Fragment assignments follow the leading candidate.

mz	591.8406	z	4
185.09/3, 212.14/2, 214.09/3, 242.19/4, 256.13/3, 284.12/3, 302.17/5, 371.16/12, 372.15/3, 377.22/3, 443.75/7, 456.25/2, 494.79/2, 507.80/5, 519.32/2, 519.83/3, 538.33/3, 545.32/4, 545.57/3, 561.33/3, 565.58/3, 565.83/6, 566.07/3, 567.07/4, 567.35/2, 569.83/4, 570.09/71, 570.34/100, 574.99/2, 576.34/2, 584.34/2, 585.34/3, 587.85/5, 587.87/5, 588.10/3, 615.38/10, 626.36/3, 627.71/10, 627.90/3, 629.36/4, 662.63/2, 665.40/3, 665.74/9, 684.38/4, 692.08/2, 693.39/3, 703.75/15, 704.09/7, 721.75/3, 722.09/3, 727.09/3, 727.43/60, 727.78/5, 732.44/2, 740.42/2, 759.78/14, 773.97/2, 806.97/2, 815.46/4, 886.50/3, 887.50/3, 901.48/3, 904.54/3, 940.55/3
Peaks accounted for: y3 = 302.17 | y6 = 615.38 | y8 = 815.46 | y9 = 886.50 | y9²⁺ = 443.75 | y10²⁺ = 507.80 | y13²⁺ = 693.39 | y17³⁺ = 627.71 | y18³⁺ = 665.40 | y19³⁺ = 703.75 | y20³⁺ = 727.43 | y21³⁺ = 759.78 | y21⁴⁺ = 570.09 | b2 = 185.09 | b3 = 256.13 | b4 = 371.16 | b7²⁺ = 377.22 | y13-H2O²⁺ = 684.38 | y21⁴⁺ M+1 = 570.34
Call: SPADLIRLIEELKAAEKGKPSV - firm, 99%
Formula: C105H182N28O33; Intensity explained: 69%; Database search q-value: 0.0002; Residues whose order the peaks leave open: I6-R7, E10-L12, A15-E16, K17-K19, P20-V22

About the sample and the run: The sample under study is from Mus musculus. Sample conditions: material: pancreas; extract: endogenous peptide extract. The workflow contained no protease digestion step. MS instrument: timsTOF HT.